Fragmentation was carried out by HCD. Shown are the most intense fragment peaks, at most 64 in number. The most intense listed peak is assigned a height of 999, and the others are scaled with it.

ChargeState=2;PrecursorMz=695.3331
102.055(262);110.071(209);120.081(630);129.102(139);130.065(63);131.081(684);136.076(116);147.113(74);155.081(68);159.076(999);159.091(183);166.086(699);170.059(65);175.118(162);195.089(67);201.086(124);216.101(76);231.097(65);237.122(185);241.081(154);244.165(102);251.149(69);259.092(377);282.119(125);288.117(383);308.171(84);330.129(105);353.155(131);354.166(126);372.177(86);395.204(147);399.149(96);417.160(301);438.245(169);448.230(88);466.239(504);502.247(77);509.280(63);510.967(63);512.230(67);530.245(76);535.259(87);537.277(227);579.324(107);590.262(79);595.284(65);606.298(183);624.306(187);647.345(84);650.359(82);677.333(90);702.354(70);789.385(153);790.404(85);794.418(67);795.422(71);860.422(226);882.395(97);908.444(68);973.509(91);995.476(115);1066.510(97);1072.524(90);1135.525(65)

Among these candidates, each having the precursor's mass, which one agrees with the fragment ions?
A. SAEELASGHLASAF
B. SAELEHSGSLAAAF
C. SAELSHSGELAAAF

Final answer: A, SAEELASGHLASAF.

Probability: 99%
Identified fragments:
159.076  b2
166.086  y1
131.081  a2
120.081  immonium F
288.117  b3
259.092  int EE
417.160  b4
102.055  immonium E
860.422  y9
110.071  immonium H
237.122  y2
241.081  int EE-H2O
789.385  y8
395.204  int SGHL
353.155  int ASGH
354.166  int EEL-H2O
282.119  int SGH
201.086  int AE
995.476  b10
330.129  int AEE
1066.510  b11
882.395  b9
399.149  b4-H2O
973.509  y10
372.177  int EEL
308.171  int GHL
502.247  a5
530.245  b5
702.354  y7
251.149  int HL
512.230  b5-H2O
195.089  int GH
231.097  int EE-CO
1135.525  b12-H2O